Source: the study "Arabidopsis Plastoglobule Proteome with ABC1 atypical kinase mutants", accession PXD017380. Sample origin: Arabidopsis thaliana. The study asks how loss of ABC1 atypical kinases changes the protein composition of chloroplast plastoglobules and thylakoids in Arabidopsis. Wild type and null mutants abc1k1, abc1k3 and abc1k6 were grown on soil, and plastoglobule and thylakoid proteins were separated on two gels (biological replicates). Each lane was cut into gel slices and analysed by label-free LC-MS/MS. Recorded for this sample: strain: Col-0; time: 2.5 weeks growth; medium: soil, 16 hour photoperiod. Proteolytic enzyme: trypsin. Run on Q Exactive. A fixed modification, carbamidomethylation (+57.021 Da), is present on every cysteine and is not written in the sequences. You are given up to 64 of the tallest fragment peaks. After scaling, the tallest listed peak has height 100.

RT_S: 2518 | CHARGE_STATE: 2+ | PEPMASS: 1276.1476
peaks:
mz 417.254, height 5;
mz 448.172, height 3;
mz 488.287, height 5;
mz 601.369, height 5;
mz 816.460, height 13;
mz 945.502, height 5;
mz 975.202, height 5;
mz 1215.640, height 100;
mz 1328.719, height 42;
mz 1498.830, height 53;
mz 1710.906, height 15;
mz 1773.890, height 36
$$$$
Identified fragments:
- 488.29: y4
- 601.37: y5
- 816.46: y7
- 945.50: y8
- 1215.64: y11
- 1328.72: y12
- 1498.83: y14
Likeliest peptide: YSSQLAQM(ox)QGLIGNVESQLAEIR
Reliability: 90%
Modifications: oxidation on M8 | Calculated mass: 2550.2748 Da | Precursor mass error: +2.3 ppm | Bonds covered: 7 of 22 | Measured neutral mass: 2550.281 Da | Order not shown by the fragments: Y1-Q9, G10-L11, G13-V15, S17-Q18, A20-R23